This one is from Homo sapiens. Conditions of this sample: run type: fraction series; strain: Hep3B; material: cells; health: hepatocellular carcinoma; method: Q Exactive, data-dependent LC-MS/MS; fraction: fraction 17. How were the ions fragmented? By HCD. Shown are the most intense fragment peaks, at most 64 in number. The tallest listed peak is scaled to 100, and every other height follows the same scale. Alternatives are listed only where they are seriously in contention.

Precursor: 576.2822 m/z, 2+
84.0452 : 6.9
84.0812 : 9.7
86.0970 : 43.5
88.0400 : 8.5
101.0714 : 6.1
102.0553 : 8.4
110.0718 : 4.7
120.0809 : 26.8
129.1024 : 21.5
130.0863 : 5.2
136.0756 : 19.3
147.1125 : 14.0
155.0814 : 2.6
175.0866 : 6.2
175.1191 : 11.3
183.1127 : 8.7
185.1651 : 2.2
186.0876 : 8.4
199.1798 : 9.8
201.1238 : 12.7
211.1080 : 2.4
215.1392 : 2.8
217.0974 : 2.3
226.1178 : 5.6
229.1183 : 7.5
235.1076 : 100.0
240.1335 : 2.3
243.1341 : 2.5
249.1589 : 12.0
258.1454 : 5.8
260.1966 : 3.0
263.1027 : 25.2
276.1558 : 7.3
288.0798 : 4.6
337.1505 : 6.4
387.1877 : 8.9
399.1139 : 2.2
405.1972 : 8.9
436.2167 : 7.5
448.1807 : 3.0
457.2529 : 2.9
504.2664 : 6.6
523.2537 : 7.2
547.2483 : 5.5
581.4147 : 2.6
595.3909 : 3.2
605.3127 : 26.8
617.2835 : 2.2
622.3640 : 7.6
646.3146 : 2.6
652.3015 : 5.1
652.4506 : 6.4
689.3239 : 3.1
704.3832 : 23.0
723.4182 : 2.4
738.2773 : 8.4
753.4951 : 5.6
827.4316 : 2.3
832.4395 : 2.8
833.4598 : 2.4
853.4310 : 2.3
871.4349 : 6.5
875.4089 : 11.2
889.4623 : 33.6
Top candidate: DFGQVTVEEK
Estimated probability: 0.99
Theoretical neutral mass: 1150.5506 Da | Error: -0.7 ppm | Intensity explained: 63% | Bond coverage: 8 of 9 | Protein: Zinc finger protein 3 (ZNF3, P17036) | Location: 154-163 | Organism: Homo sapiens | Precursor neutral mass: 1150.550 Da | Order not fixed by the main ion series: D1-F2
Peaks accounted for:
84.05 → imm E-H2O
84.08 → imm K-NH3
88.04 → a1
101.07 → imm Q
102.06 → imm E
120.08 → imm F
129.10 → y1-H2O
130.09 → y1-NH3
147.11 → y1
183.11 → int. VT-H2O
186.09 → int. GQ
201.12 → int. VT
211.11 → int. VE-H2O
229.12 → int. VE
235.11 → a2
258.15 → y2-H2O
263.10 → b2
276.16 → y2
387.19 → y3-H2O
405.20 → y3
448.18 → b4
504.27 → y4
547.25 → b5
605.31 → y5
704.38 → y6
832.44 → y7
889.46 → y8